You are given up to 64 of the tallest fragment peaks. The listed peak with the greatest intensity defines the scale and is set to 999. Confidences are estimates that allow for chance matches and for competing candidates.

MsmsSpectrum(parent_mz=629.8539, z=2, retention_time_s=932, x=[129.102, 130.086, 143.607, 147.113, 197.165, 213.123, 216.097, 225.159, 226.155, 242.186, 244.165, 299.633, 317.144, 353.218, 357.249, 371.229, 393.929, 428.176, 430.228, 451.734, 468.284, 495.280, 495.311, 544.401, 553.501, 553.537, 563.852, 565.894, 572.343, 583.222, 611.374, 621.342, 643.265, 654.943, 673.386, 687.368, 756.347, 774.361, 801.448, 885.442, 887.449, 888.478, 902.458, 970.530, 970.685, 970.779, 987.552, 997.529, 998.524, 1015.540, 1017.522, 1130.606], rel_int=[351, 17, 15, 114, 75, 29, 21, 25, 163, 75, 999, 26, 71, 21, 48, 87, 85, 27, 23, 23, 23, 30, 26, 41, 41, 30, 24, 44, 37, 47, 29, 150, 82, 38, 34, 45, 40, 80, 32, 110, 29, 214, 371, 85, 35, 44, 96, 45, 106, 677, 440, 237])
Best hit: KLESQTSQIPK
Probability correct: 0.99
Modified residues: none
Precursor mass error: +0.3 ppm
Bonds covered: 9 of 10
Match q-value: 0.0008
Neutral mass: 1257.693 Da
Peak labels: y_1 +K at 147.113, y_2 +P at 244.165, y_3 +I at 357.249, y_5 +SQ at 572.343, y_6 +T at 673.386, y_7 +Q at 801.448, y_8 +S at 888.478, y_9 +E at 1017.522, y_10 +L at 1130.606, b_2 +KL at 242.186, b_3 +E at 371.229, b_6 +SQT at 687.368, b_8 +SQ at 902.458, b_8 2+ at 451.734, b_9 +I at 1015.540, y_1-H2O at 129.102, y_1-NH3 at 130.086, y_2-H2O at 226.155, y_4-NH3 at 468.284, b_2-NH3 at 225.159, b_3-H2O at 353.218, b_9-H2O at 997.529, b_9-NH3 at 998.524, a_9 at 987.552, p-NH3 2+ at 621.342, internal SQ at 216.097, internal SQT at 317.144, internal TSQI at 430.228

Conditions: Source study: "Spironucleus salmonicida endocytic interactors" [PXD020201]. Sample species: Spironucleus salmonicida. Experimental condition: extract: native anti-HA co-immunoprecipitation eluate. The digestion used trypsin. Acquired on Orbitrap Fusion Lumos.